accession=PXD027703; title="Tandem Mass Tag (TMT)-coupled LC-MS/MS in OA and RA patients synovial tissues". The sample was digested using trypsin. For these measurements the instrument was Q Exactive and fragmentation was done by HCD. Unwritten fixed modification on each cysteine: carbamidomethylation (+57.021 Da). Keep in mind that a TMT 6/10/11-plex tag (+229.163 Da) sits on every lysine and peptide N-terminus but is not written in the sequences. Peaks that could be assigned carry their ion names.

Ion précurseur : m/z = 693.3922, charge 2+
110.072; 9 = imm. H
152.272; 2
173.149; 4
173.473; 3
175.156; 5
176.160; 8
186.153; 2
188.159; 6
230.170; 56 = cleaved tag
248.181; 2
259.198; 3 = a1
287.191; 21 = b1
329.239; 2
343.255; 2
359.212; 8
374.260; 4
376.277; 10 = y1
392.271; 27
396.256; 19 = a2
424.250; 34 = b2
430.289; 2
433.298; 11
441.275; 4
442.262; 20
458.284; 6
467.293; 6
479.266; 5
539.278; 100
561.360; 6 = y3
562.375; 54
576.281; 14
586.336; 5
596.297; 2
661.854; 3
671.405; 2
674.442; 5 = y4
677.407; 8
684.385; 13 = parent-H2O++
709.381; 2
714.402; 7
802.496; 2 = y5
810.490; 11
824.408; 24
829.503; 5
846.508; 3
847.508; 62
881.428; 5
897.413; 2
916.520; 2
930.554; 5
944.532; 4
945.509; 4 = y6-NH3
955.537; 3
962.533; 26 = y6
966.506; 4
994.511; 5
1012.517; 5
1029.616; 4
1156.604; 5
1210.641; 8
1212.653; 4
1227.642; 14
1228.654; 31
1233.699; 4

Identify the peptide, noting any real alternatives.
GHCQLGQK, almost certain